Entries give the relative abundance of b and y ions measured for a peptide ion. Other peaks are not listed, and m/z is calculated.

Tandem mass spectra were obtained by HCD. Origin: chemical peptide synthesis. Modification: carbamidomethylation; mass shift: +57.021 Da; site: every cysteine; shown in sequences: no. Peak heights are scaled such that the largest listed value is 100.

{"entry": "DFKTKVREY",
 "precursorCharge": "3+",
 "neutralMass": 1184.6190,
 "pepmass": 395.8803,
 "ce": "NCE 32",
 "mzs": [182.081, 263.103, 283.650, 347.698, 360.208, 391.198, 398.222, 462.269, 467.225, 492.245, 502.780, 535.803, 566.293, 620.340, 694.388, 795.436, 923.531],
 "intensities": [17, 4, 2, 10, 2, 2, 36, 100, 41, 8, 5, 33, 63, 2, 34, 48, 1],
 "label": ["y1", "b2", "y4^2", "y5^2", "b6^2", "b3", "y6^2", "y7^2", "y3", "b4", "b8^2", "y8^2", "y4", "b5", "y5", "y6", "y7"]}

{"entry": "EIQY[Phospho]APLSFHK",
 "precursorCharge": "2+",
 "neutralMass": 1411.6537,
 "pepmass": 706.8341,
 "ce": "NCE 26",
 "mzs": [147.113, 243.134, 284.172, 371.193, 431.240, 518.272, 521.742, 585.771, 614.222, 631.356, 642.313, 685.259, 728.409, 799.446, 895.396, 1042.476, 1170.534, 1266.555],
 "intensities": [7, 9, 12, 11, 10, 32, 6, 63, 9, 5, 9, 11, 100, 47, 3, 54, 15, 1],
 "label": ["y1", "b2", "y2", "b3", "y3", "y4", "y8^2", "y9^2", "b4", "y5", "y10^2", "b5", "y6", "y7", "b7", "y8", "y9", "b10"]}

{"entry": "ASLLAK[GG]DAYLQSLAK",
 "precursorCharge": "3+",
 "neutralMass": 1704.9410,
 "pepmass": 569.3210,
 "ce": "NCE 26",
 "mzs": [147.113, 159.076, 218.150, 272.160, 273.666, 330.208, 331.234, 385.245, 411.740, 418.266, 456.282, 546.325, 625.841, 659.409, 661.359, 717.901, 774.443, 817.959, 822.472, 884.484, 893.509, 1008.536, 1047.547],
 "intensities": [13, 29, 11, 20, 4, 5, 4, 12, 8, 18, 8, 40, 43, 56, 100, 100, 45, 39, 34, 8, 10, 32, 10],
 "label": ["y1", "b2", "y2", "b3", "y5^2", "y6^2", "y3", "b4", "y7^2", "y4", "b5", "y5", "y10^2", "y6", "y11^2", "y12^2", "y13^2", "y14^2", "y7", "b8", "y8", "y9", "b9"]}

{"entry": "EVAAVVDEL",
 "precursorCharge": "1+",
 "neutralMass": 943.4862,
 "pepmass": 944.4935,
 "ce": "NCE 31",
 "mzs": [229.118, 300.155, 371.193, 376.171, 470.261, 475.240, 569.329, 684.356, 813.399],
 "intensities": [18, 41, 100, 4, 55, 3, 7, 3, 3],
 "label": ["b2", "b3", "b4", "y3", "b5", "y4", "b6", "b7", "b8"]}

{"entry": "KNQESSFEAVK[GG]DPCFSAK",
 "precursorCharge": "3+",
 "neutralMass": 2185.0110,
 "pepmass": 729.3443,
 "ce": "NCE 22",
 "mzs": [147.113, 218.150, 243.145, 305.182, 371.204, 475.714, 511.233, 533.753, 560.767, 583.287, 587.278, 618.806, 674.310, 681.836, 683.327, 709.334, 739.350, 756.861, 800.377, 821.379, 824.361, 941.425, 950.421, 972.444, 984.941, 1020.460, 1021.458, 1029.465, 1066.499, 1120.527, 1165.567, 1236.604],
 "intensities": [13, 5, 15, 8, 5, 17, 21, 55, 16, 48, 6, 31, 14, 35, 5, 100, 65, 5, 5, 13, 85, 12, 35, 10, 11, 11, 69, 31, 68, 50, 14, 7],
 "label": ["y1", "y2", "b2", "y3", "b3", "b8^2", "b9^2", "y8^2", "b10^2", "y9^2", "b5", "y10^2", "b6", "b11^2", "y11^2", "y6", "b12^2", "y12^2", "y13^2", "b7", "y7", "b15^2", "b8", "y16^2", "b16^2", "b17^2", "b9", "y17^2", "y8", "b10", "y9", "y10"]}